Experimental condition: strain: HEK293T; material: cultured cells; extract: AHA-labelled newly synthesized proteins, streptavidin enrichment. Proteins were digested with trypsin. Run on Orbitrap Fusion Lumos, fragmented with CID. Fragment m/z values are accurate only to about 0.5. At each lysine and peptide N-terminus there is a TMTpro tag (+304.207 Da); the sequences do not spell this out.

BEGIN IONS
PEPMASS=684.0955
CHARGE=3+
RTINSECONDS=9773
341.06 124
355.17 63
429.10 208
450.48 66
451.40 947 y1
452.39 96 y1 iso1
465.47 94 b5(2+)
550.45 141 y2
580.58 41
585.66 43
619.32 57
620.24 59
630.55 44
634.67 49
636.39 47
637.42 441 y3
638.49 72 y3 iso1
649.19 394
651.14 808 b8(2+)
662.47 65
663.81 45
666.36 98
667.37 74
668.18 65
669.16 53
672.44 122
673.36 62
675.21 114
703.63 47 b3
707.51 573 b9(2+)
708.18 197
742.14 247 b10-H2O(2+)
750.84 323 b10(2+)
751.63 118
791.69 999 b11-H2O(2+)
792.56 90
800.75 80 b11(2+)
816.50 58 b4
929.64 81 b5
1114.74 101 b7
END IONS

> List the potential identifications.
VIWLIGQWISVK
Posterior probability: 99%

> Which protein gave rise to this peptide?
Importin-11 (IPO11, Q9UI26), residues 496 to 507.

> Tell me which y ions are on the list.
y1, y2 and y3.